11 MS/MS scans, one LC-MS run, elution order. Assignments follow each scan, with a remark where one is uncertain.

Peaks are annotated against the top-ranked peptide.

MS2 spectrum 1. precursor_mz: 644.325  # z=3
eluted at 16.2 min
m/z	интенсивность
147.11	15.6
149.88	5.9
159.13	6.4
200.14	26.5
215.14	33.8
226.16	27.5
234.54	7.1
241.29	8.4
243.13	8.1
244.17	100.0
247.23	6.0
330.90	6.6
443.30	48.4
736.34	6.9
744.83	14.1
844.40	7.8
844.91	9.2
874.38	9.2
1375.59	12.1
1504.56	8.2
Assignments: 147.11 -> y1 +K | 244.17 -> y2 +P | 443.30 -> y4 +KA | 844.40 -> y15²⁺ | 243.13 -> b2 +EL | 226.16 -> y2-H2O | 215.14 -> a2 | 200.14 -> int KA
Proposed peptide: ELEASEELDTIC[Carbamidomethyl]PKAPK selected as M+1
Match probability: 0.70
Other possibilities: TLLRC[Carbamidomethyl]SYFM[Oxidation]AWELPK, probability 0.10
More than one peptide fits the precursor and some of the fragments.

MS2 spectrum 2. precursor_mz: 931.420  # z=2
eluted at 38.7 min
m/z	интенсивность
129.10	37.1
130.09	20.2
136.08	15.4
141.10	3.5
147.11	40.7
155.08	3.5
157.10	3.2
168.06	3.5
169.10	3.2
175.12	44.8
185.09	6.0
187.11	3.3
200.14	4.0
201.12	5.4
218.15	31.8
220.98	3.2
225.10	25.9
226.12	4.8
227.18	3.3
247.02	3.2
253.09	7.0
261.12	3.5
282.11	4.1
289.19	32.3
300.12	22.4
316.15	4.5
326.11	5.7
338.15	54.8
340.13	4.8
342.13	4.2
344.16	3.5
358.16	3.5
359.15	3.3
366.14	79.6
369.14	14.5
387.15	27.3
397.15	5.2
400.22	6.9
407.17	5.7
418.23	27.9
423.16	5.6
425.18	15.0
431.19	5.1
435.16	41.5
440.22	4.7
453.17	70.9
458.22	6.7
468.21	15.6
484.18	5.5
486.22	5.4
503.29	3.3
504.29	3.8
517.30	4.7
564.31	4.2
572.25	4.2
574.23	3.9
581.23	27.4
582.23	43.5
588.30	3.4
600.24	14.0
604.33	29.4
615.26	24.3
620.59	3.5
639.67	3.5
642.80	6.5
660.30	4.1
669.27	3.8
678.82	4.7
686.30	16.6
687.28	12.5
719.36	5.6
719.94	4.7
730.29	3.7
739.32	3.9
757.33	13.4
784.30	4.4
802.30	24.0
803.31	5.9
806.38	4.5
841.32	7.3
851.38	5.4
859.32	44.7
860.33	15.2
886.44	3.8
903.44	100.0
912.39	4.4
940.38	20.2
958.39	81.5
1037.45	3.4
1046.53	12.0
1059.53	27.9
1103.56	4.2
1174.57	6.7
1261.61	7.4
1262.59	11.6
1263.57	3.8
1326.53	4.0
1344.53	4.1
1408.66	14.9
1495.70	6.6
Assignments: 147.11 -> y1 +K | 218.15 -> y2 +A | 289.19 -> y3 +A | 418.23 -> y4 +E | 517.30 -> y5 +V | 604.33 -> y6 +S | 719.36 -> y7 +D | 806.38 -> y8 +S | 903.44 -> y9 +P | 1059.53 -> y11 +GV | 1174.57 -> y12 +D | 1261.61 -> y13 +S | 1408.66 -> y14 +F | 1495.70 -> y15 +S | 803.31 -> b7 | 860.33 -> b8 +G | 572.25 -> b11²⁺ +VPS | 129.10 -> y1-H2O | 130.09 -> y1-NH3 | 200.14 -> y2-H2O | 201.12 -> y2-NH3 | 400.22 -> y4-H2O | 282.11 -> int PSD-H2O | 300.12 -> int PSD | 316.15 -> int SVE | 340.13 -> int DHS | 359.15 -> int SDGV | 387.15 -> int PSDS | 486.22 -> int PSDSV | 615.26 -> int PSDSVE
Proposed peptide: [Carbamyl]-ADHSFSDGVPSDSVEAAK
Match probability: 0.85

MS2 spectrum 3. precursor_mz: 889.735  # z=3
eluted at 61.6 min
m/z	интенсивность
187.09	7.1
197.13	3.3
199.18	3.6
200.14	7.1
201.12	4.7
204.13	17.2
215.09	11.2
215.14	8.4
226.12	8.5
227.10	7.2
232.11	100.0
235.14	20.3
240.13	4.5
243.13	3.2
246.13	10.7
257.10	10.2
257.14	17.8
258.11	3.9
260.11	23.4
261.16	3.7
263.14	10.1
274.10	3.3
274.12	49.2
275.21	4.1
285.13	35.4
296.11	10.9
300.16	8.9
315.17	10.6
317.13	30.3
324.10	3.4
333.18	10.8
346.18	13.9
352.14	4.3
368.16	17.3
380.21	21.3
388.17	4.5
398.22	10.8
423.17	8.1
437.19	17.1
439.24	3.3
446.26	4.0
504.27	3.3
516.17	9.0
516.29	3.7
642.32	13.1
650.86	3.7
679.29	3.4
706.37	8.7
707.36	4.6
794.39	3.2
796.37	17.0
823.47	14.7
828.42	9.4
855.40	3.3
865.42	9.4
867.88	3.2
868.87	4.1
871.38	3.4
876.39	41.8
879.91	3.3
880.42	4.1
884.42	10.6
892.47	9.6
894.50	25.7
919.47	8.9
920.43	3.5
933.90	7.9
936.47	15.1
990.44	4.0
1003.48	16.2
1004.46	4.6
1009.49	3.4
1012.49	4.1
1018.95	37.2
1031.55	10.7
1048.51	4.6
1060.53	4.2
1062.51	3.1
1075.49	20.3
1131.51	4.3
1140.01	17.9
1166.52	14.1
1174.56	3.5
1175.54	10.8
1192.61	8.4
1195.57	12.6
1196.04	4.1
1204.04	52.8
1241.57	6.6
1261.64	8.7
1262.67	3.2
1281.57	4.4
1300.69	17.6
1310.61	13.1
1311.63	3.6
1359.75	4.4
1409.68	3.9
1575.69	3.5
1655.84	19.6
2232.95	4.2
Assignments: 679.29 -> y6 | 1003.48 -> y9 +PNI | 1166.52 -> y10 +Y | 1281.57 -> y11 +D | 796.37 -> y14²⁺ +PGR | 876.39 -> y15²⁺ +C[Carbamidomethyl] | 933.90 -> y16²⁺ +D | 990.44 -> y17²⁺ +L | 1018.95 -> y18²⁺ +G | 1075.49 -> y19²⁺ +L | 1140.01 -> y20²⁺ +E | 1175.54 -> y21²⁺ +A | 1204.04 -> y22²⁺ +G | 260.11 -> b2 +C[Carbamidomethyl]V | 317.13 -> b3 +G | 388.17 -> b4 +A | 867.88 -> y15-NH3²⁺ | 1131.51 -> y20-NH3²⁺ | 232.11 -> a2 | 258.11 -> int GAE | 300.16 -> int ELG
Proposed peptide: C[Carbamidomethyl]VGAELGLDC[Carbamidomethyl]PGRDYPNIC[Carbamidomethyl]AGTDR selected as M+1
Match probability: 0.99

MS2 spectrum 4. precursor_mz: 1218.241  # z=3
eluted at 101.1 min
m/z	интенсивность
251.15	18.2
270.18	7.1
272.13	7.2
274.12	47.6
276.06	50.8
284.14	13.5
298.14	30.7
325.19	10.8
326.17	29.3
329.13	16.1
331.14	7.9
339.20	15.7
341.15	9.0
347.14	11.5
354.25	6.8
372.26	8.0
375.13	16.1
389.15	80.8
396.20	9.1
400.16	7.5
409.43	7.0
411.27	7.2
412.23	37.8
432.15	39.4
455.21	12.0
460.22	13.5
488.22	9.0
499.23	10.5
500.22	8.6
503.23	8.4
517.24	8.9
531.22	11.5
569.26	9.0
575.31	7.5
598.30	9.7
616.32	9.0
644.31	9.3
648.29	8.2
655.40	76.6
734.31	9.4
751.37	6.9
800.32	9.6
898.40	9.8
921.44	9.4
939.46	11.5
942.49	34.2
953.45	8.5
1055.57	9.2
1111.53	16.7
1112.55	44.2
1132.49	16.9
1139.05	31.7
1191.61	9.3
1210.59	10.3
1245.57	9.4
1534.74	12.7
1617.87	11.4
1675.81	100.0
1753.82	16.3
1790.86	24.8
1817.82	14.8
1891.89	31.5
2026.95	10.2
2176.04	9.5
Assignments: 372.26 -> y3 +KPK | 655.40 -> y5 +PW | 942.49 -> y8 +GTE | 1675.81 -> y14 | 1790.86 -> y15 +D | 1891.89 -> y16 +T | 274.12 -> b2 +IC[Carbamidomethyl] | 389.15 -> b3 +D | 488.22 -> b4 +V | 644.31 -> b6 +GV | 1111.53 -> y19-NH3²⁺ | 460.22 -> a4 | 616.32 -> a6 | 298.14 -> int PEA | 326.17 -> int PLD | 375.13 -> int C[Carbamidomethyl]DV | 412.23 -> int PWK | 432.15 -> int C[Carbamidomethyl]DVG | 455.21 -> int PLDE | 569.26 -> int PLDEN
Proposed peptide: IC[Carbamidomethyl]DVGVSLPLDENM[Oxidation]TVTDPEAC[Carbamidomethyl]YIGTEPWKPK selected as M+2
Match probability: 0.65
Other possibilities: IC[Carbamidomethyl]DVGVSLPLDEN[Deamidated]M[Oxidation]TVTDPEAC[Carbamidomethyl]YIGTEPWKPK selected as M+1, probability 0.20
Deamidation and a 13C precursor both add about 1 Da.

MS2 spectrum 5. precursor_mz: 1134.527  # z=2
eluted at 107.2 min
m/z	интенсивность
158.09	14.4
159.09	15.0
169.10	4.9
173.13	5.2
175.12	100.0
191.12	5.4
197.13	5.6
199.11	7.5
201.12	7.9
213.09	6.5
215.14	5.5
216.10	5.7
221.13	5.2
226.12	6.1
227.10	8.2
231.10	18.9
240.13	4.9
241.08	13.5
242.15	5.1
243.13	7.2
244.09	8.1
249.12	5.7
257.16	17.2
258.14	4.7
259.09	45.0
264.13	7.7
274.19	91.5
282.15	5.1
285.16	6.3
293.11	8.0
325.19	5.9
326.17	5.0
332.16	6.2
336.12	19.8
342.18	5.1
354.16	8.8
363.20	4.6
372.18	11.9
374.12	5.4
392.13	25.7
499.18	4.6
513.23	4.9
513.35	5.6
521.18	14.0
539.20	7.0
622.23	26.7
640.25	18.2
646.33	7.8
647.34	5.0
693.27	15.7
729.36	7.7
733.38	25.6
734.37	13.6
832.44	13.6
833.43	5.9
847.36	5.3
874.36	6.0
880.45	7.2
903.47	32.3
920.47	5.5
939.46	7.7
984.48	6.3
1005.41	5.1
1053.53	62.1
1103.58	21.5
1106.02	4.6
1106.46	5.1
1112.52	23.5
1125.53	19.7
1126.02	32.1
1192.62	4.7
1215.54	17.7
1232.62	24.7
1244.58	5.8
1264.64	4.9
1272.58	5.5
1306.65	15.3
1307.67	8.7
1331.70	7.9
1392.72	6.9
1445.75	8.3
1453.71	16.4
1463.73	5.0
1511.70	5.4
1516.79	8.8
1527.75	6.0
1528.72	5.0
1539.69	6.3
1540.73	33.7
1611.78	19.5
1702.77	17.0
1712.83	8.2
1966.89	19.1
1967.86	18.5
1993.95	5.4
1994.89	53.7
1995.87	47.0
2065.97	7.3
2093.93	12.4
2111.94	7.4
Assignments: none made
Proposed peptide: no confident match

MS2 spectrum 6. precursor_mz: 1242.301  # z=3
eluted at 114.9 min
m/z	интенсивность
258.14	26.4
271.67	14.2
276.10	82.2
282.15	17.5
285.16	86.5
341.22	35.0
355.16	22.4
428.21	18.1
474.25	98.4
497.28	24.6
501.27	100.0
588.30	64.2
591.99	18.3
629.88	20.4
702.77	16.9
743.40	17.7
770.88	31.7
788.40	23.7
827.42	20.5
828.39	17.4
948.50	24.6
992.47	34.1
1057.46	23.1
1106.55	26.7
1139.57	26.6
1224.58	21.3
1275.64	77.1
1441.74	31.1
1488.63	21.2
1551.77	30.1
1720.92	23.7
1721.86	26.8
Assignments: 501.27 -> y4 | 588.30 -> y5 +S | 992.47 -> y8 +FQE | 285.16 -> b3 +GQV | 770.88 -> b13²⁺ | 258.14 -> y2-NH3 | 341.22 -> int QVL | 355.16 -> int PEQ
Proposed peptide: GQVLFDKVC[Carbamidomethyl]EHLNLLEKDYFGLLFQESPEQK selected as M+1
Match probability: 0.90

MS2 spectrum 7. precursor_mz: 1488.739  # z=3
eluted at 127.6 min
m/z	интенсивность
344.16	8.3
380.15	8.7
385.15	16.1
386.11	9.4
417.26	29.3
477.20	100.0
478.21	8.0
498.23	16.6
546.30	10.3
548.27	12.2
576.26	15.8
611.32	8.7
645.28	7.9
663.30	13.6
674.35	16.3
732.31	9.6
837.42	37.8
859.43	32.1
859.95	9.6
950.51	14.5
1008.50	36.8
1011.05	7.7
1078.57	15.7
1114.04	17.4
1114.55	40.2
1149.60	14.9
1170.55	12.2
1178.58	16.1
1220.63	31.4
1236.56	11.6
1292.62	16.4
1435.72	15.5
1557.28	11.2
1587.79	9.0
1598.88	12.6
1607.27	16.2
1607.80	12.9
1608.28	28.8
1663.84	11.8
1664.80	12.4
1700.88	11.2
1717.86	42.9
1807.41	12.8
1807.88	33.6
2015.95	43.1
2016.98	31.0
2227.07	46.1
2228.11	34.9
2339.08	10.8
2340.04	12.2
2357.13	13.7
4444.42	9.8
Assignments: 417.26 -> y3 +NKR | 546.30 -> y4 +E | 674.35 -> y5 +Q | 837.42 -> y6 +Y | 950.51 -> y7 +L | 1078.57 -> y8 +Q | 1149.60 -> y9 +A | 1220.63 -> y10 +A | 1435.72 -> y12 +SQ | 1717.86 -> y15 +PAN | 859.43 -> y15²⁺ | 1008.50 -> y18²⁺ +PNS | 2227.07 -> y20 +PN | 1114.04 -> y20²⁺ | 1178.58 -> y21²⁺ +E | 1292.62 -> y23²⁺ +LD | 1607.27 -> y29²⁺ | 1663.84 -> y30²⁺ +L | 1807.41 -> y33²⁺ +SSI | 2339.08 -> y21-NH3 | 732.31 -> b6-H2O | 380.15 -> int TYD | 477.20 -> int PTYD | 498.23 -> int PANSQ | 663.30 -> int PTYDVS
Proposed peptide: WSPTYDVSSILTSIQSLLDEPNPNSPANSQAAQLYQENKR selected as M+2
Match probability: 0.90

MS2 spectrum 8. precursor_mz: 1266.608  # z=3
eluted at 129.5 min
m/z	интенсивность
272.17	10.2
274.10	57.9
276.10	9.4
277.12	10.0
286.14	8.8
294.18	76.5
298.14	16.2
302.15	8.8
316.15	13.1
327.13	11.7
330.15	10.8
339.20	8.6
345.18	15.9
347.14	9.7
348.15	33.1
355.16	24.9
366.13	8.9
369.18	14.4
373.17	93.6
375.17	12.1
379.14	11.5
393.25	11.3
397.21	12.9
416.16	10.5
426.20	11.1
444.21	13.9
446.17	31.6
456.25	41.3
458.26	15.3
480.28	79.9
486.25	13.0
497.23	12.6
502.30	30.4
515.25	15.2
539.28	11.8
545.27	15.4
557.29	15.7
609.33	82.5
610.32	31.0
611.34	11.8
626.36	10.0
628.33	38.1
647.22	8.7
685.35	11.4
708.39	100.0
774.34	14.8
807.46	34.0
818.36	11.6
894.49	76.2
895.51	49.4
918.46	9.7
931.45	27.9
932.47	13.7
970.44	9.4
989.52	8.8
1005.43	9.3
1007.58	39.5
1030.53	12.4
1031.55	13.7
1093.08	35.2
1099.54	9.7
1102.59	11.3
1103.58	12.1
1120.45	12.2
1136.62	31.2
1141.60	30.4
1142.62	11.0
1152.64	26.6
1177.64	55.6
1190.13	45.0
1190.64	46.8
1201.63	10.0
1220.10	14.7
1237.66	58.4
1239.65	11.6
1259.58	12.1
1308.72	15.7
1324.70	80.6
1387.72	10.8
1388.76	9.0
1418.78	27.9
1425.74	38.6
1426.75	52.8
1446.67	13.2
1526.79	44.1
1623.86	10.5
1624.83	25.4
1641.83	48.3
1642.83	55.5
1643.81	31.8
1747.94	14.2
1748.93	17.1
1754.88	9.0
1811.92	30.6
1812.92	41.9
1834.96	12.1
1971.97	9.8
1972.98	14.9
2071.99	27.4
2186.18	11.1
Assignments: 294.18 -> y2 +FK | 393.25 -> y3 +V | 480.28 -> y4 +S | 609.33 -> y5 +E | 708.39 -> y6 +V | 807.46 -> y7 +V | 894.49 -> y8 +S | 1007.58 -> y9 +L | 1136.62 -> y10 +E | 1237.66 -> y11 +T | 1324.70 -> y12 +S | 1425.74 -> y13 +T | 1526.79 -> y14 +T | 1641.83 -> y15 +D | 1754.88 -> y16 +L | 1811.92 -> y17 +G | 1971.97 -> y18 +C[Carbamidomethyl] | 274.10 -> b3 +GSE | 373.17 -> b4 +V | 486.25 -> b5 +I | 557.29 -> b6 +A | 628.33 -> b7 +A | 685.35 -> b8 +G | 931.45 -> b10 +M[Oxidation]V | 1030.53 -> b11 +V | 1259.58 -> b13 +ND | 355.16 -> b4-H2O | 539.28 -> b6-H2O | 610.32 -> b7-H2O | 345.18 -> a4 | 458.26 -> a5 | 276.10 -> int AGM[Oxidation] | 286.14 -> int GLD | 298.14 -> int SEV-H2O | 316.15 -> int SEV | 347.14 -> int AAGM[Oxidation] | 375.17 -> int AGM[Oxidation]V | 379.14 -> int C[Carbamidomethyl]AF | 446.17 -> int C[Carbamidomethyl]GLD | 1426.75 -> y13+i | 1642.83 -> y15+i | 1812.92 -> y17+i | 1972.98 -> y18+i
Proposed peptide: GSEVIAAGM[Oxidation]VVNDWC[Carbamidomethyl]AFC[Carbamidomethyl]GLDTTSTELSVVESVFK selected as M+3
Match probability: 0.85

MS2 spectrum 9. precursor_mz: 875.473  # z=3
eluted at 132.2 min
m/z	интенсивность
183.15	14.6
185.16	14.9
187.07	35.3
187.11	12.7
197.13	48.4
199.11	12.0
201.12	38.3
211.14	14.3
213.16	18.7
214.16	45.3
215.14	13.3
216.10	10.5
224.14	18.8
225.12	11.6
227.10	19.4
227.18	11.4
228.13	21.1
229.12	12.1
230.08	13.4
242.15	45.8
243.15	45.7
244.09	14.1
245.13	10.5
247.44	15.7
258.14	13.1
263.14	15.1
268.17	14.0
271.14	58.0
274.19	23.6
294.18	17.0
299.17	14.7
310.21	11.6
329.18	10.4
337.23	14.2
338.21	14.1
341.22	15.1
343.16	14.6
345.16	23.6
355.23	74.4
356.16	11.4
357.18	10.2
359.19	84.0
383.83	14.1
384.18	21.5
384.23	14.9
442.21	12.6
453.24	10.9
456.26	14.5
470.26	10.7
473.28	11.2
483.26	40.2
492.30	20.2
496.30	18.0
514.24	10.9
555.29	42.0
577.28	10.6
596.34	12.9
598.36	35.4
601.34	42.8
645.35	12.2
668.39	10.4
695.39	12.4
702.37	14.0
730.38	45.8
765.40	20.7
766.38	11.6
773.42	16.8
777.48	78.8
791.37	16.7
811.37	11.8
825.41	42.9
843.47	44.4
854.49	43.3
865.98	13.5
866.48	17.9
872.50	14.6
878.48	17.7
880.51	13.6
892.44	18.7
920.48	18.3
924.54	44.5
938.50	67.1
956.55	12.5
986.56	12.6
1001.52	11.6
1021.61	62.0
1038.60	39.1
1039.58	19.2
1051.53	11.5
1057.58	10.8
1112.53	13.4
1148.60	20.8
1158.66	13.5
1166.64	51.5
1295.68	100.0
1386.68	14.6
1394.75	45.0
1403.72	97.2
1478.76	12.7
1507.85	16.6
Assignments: 274.19 -> y2 +VR | 645.35 -> y5 +IEE | 773.42 -> y6 +Q | 872.50 -> y7 +V | 1001.52 -> y8 +E | 1148.60 -> y9 +F | 1403.72 -> y12 +PGT | 702.37 -> y12²⁺ | 384.18 -> b3 +[Acetyl]-INN | 483.26 -> b4 +V | 596.34 -> b5 +I | 825.41 -> b7 +DN | 938.50 -> b8 +L | 854.49 -> y7-H2O | 1386.68 -> y12-NH3 | 920.48 -> b8-H2O | 242.15 -> a2 | 268.17 -> int VAP | 341.22 -> int NLI | 343.16 -> int IDN | 357.18 -> int EVQ
Proposed peptide: [Acetyl]-INNVIDNLIVAPGTFEVQIEEVR
Match probability: 0.85

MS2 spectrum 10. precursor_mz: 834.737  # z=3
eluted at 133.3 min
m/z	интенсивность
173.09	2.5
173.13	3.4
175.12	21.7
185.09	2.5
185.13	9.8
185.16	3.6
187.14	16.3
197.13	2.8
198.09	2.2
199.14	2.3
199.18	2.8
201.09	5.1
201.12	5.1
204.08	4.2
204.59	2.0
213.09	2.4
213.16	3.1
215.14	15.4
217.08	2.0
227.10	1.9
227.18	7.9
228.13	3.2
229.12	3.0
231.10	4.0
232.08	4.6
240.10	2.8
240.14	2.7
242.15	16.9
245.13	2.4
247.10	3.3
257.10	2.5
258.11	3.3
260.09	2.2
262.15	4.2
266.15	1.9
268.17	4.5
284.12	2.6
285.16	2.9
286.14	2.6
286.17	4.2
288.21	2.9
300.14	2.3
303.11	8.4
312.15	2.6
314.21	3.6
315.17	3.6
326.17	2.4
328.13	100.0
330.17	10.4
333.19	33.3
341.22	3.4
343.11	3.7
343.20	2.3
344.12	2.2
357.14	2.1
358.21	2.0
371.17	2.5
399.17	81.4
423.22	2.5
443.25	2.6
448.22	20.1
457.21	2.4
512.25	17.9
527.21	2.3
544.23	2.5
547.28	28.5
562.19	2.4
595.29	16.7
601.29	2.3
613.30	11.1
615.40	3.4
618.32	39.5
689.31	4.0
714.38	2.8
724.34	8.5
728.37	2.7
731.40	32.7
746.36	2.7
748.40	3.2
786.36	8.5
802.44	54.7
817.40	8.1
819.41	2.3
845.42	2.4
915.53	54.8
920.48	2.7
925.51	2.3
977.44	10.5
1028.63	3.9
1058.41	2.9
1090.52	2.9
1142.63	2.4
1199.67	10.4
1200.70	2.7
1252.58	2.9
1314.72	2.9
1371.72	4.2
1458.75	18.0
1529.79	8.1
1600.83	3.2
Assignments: 175.12 -> y1 +R | 262.15 -> y2 +S | 333.19 -> y3 +A | 448.22 -> y4 +D | 547.28 -> y5 +V | 618.32 -> y6 +A | 731.40 -> y7 +L | 802.44 -> y8 +A | 915.53 -> y9 +L | 1199.67 -> y12 +GNI | 1371.72 -> y14 +GD | 1458.75 -> y15 +S | 1529.79 -> y16 +A | 1600.83 -> y17 +A | 257.10 -> b2 +C[Pyro-carbamidomethyl]L | 328.13 -> b3 +A | 399.17 -> b4 +A | 512.25 -> b5 +L | 613.30 -> b6 +T | 245.13 -> y2-NH3 | 714.38 -> y7-NH3 | 595.29 -> b6-H2O | 724.34 -> b7-H2O | 300.14 -> a3 | 371.17 -> a4 | 185.13 -> int LA | 187.14 -> int LT-CO | 197.13 -> int LT-H2O | 199.18 -> int IL-CO | 204.08 -> int C[Carbamidomethyl]A-CO | 213.09 -> int TE-H2O | 215.14 -> int LT | 227.18 -> int IL | 228.13 -> int NI | 231.10 -> int TE | 232.08 -> int C[Carbamidomethyl]A | 260.09 -> int SGD | 268.17 -> int ALT-H2O | 285.16 -> int GNI | 286.14 -> int AVD | 286.17 -> int ALT | 303.11 -> int C[Carbamidomethyl]AA | 341.22 -> int NIL | 344.12 -> int GDGN
Proposed peptide: C[Pyro-carbamidomethyl]LAALTEC[Carbamidomethyl]AASGDGNILALAVDASR
Match probability: 0.75

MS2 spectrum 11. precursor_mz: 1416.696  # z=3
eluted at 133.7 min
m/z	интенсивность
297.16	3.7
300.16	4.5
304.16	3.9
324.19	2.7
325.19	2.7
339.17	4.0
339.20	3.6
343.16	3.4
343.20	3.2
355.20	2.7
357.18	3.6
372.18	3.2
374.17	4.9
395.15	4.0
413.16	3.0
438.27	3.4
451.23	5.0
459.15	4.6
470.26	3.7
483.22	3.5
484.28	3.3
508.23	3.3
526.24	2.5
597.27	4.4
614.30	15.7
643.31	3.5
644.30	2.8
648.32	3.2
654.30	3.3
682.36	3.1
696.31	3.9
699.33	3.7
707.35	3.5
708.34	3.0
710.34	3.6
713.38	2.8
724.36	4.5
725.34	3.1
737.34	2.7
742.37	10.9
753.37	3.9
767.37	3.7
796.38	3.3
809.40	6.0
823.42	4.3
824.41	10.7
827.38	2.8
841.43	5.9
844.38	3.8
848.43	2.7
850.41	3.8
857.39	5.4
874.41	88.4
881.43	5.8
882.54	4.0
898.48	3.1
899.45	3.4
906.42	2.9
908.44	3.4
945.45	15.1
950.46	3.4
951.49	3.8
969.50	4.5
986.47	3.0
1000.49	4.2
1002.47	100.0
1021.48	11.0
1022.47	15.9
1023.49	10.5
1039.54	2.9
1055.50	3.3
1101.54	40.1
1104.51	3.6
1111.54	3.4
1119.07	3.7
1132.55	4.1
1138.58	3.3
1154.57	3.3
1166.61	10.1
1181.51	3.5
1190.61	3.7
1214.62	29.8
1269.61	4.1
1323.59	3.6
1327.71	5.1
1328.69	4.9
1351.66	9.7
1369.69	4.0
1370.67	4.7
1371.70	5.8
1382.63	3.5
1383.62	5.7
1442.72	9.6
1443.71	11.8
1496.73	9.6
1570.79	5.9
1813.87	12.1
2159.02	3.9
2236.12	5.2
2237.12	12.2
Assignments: 304.16 -> y2 +ER | 451.23 -> y3 +F | 614.30 -> y4 +Y | 874.41 -> y6 +PY | 945.45 -> y7 +A | 1002.47 -> y8 +G | 1101.54 -> y9 +V | 1214.62 -> y10 +L | 1327.71 -> y11 +L | 1442.72 -> y12 +D | 1570.79 -> y13 +Q | 1813.87 -> y15 +GW | 470.26 -> b4 | 742.37 -> b7 +GSQ | 841.43 -> b8 +V | 969.50 -> b10 +GA | 1132.55 -> b11 +Y | 597.27 -> y4-NH3 | 857.39 -> y6-NH3 | 324.19 -> b3-NH3 | 724.36 -> b7-H2O | 725.34 -> b7-NH3 | 823.42 -> b8-H2O | 824.41 -> b8-NH3 | 881.43 -> b9-NH3 | 951.49 -> b10-H2O | 300.16 -> int LEG | 325.19 -> int VGAP | 343.16 -> int DLN | 343.20 -> int SAIA | 357.18 -> int QDL
Proposed peptide: QVLEGSQVGAYFGSAIALADLNNDGWQDLLVGAPYYFER selected as M+1
Match probability: 0.55
Other possibilities: QVLEGSQVGAYFGSAIALADLN[Deamidated]NDGWQDLLVGAPYYFER, probability 0.20; QVLEGSQVGAYFGSAIALADLNN[Deamidated]DGWQDLLVGAPYYFER, probability 0.15
Deamidation and a 13C precursor both add about 1 Da.

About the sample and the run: Taxonomy: Homo sapiens. The study examines how stable lentiviral overexpression of HDAC5 changes the proteome of four urothelial carcinoma cell lines (RT112, VM-Cub-1, SW1710, UM-UC-3), each compared with its vector-only control. A benign immortalized urothelial cell line (HBLAK) with vector only was included as a non-cancerous reference. Conditions of this sample: strain: UM-UC-3; material: cultured cells; genotype: empty vector control; health: urothelial carcinoma; medium: DMEM GlutaMAX with 10% fetal calf serum. Enzyme: trypsin. Tandem mass spectra were obtained on Q Exactive by means of HCD fragmentation.